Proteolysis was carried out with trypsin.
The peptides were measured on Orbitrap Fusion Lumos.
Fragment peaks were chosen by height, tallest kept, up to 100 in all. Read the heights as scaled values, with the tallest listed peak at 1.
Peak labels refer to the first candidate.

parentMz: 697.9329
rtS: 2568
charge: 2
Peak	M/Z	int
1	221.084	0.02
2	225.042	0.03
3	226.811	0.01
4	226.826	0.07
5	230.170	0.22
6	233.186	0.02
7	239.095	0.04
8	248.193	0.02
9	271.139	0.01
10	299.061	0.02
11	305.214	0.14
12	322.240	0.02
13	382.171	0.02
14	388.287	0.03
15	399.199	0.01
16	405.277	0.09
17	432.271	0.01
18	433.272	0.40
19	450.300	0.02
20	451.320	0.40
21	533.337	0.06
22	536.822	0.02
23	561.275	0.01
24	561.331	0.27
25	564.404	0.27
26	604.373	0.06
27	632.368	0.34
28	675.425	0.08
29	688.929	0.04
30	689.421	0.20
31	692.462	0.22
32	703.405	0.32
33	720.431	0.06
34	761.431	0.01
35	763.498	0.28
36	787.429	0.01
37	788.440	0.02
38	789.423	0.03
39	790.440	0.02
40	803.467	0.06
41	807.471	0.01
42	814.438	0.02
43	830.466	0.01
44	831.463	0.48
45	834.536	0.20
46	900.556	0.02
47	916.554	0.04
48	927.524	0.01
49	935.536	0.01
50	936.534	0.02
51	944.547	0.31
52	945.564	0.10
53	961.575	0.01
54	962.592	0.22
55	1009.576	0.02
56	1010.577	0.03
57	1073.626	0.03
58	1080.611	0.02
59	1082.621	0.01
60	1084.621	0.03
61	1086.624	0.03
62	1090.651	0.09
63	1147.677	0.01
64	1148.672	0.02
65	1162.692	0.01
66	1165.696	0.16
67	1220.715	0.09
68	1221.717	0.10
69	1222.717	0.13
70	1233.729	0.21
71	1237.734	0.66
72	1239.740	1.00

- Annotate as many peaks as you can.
  451.320 y1+
564.404 y2+
692.462 y3+
763.498 y4+
834.536 y5+
962.592 y6+
433.272 b1+
561.331 b2+
632.368 b3+
703.405 b4+
831.463 b5+
944.547 b6+
945.564 y6-NH3+
814.438 b5-NH3+
927.524 b6-NH3+
405.277 a1+
533.337 a2+
604.373 a3+
803.467 a5+
916.554 a6+
688.929 precursor-H2O++
689.421 precursor-NH3++
271.139 QAA internal
399.199 QAAQ internal
305.214 tag ion

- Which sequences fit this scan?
  [TMTpro]-QQAAQLK[TMTpro]
Estimated probability: 99%

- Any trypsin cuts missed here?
  Missed cleavages: none.

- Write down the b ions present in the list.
  b1, b2, b3, b4, b5 and b6.

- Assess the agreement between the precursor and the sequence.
  The error is -1.9 ppm relative to the theoretical m/z of 697.9342.